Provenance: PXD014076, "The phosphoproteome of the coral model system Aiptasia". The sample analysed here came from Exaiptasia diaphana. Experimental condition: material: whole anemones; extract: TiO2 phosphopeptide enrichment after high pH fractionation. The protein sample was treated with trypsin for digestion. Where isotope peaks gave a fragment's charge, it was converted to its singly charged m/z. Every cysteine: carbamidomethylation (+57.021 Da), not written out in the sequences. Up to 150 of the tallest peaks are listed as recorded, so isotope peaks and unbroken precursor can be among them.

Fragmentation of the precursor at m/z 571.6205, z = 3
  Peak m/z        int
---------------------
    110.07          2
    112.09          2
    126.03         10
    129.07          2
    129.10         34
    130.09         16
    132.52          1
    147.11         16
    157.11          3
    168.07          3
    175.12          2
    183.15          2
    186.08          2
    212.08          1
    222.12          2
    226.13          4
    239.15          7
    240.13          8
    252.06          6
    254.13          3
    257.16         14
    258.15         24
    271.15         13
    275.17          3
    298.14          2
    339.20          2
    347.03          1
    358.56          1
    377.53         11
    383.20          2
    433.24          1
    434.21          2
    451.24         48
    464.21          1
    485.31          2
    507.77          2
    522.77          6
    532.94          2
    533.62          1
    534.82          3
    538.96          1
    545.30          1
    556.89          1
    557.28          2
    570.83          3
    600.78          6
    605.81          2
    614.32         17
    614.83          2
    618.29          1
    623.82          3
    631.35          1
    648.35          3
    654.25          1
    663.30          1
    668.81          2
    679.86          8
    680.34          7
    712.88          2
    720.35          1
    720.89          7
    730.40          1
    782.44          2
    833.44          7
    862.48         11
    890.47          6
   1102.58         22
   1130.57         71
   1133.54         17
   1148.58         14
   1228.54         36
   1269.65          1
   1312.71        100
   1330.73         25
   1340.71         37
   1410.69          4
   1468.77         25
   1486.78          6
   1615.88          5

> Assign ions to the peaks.
y1 +K	147.11
y2 +Q	275.17
y4 +PI	485.31
y7 +PAE	782.44
b2 +RN	271.15
b10	1228.54
b11 2+ +P	663.30
y1-H2O	129.10
y1-NH3	130.09
y2-H2O	257.16
y2-NH3	258.15
b2-NH3	254.13
b4-H3PO4	451.24
b7-H3PO4	833.44
b10-H3PO4	1130.57
b11-H3PO4 2+	614.32
b12-H3PO4	1340.71
b13-H3PO4	1468.77
parent-H3PO4 3+	538.96
int. PAE	298.14
int. PIQ	339.20
int. PER	383.20
int. PERPAE	680.34
Imm-R-NH3	112.09

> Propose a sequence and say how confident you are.
RNPT(+79.97)PERPAEPIQK
Estimated confidence: 99%

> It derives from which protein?
Methylcytosine dioxygenase TET (A0A913X8V7), residues 1120 to 1133.